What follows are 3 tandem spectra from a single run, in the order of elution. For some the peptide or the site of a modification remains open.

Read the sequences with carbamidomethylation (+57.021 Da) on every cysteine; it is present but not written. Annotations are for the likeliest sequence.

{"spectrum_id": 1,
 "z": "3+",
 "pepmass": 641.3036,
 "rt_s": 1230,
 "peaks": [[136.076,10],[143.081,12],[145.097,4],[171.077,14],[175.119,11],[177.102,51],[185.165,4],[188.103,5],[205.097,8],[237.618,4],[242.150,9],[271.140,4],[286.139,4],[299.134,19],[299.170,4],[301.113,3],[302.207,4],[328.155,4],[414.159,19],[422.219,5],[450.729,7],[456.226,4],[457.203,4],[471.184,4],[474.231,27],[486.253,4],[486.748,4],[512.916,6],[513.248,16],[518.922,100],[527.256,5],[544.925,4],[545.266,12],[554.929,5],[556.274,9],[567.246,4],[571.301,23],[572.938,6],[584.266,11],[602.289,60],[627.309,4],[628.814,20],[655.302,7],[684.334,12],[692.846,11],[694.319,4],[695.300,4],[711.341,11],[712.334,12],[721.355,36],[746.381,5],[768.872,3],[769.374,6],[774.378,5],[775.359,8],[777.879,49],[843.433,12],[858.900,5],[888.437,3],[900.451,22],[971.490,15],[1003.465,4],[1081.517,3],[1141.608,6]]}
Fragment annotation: nothing assigned
Hits: unidentified
Observed mass: 1920.889 Da

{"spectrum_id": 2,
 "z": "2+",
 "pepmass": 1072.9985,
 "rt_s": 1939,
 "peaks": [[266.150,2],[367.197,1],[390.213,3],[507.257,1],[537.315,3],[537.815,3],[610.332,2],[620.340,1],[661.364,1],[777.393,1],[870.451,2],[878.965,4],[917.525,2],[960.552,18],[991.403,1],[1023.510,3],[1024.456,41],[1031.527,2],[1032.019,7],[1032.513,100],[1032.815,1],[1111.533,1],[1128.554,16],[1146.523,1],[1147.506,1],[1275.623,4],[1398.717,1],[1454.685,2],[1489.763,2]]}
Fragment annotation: nothing assigned
Hits: unidentified
Observed mass: 2143.982 Da

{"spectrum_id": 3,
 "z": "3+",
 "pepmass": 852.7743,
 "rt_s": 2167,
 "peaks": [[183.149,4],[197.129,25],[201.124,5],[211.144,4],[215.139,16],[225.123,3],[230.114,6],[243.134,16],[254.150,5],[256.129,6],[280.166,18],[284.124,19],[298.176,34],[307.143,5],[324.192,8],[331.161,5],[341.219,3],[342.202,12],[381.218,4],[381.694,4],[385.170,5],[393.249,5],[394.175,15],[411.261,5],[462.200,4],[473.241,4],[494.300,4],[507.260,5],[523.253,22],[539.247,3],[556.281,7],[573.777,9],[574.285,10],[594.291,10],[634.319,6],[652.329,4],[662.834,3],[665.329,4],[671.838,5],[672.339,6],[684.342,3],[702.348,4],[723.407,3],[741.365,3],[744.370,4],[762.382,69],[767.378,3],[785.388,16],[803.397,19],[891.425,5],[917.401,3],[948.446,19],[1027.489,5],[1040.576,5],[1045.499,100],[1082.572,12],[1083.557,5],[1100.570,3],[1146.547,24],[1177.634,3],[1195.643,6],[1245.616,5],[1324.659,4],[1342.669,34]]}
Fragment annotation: nothing assigned
Hits: unidentified
Observed mass: 2555.301 Da

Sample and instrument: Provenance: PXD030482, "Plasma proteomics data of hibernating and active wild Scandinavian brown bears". Sample source (organism): Ursus arctos arctos. Sample conditions: material: blood plasma (EDTA); extract: 50K MWCO filter permeate. Protease: trypsin. Spectra were acquired by HCD fragmentation; the instrument was Q Exactive HF.